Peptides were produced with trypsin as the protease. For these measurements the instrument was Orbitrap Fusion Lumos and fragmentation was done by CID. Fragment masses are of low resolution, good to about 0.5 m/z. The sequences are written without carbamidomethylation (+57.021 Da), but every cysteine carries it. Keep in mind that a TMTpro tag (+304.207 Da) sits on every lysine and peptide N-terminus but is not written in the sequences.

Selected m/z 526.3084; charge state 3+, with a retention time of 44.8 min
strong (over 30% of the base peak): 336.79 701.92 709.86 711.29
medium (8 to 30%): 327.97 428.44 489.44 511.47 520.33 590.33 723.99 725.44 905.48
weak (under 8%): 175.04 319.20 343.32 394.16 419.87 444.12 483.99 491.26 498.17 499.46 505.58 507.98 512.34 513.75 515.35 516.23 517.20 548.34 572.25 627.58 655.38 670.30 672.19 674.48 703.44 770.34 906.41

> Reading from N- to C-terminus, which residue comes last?
R (arginine).

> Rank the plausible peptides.
LATLSDQVNRR
How sure: secure, 99%

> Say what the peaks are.
175.04 y1
336.79 y5^2+
394.16 y6^2+
489.44 b2
590.33 b3
703.44 b4
905.48 b6
701.92 b10^2+
655.38 y5-NH3
770.34 y6-NH3
520.33 prec-H2O^3+
906.41 b6 M+1

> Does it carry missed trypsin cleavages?
1 (after R10).

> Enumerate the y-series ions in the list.
y1, y5 and y6.

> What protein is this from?
Unconventional myosin-XVIIIa (MYO18A, Q92614), residues 1636 to 1646.

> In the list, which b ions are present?
b2, b3, b4, b6 and b10.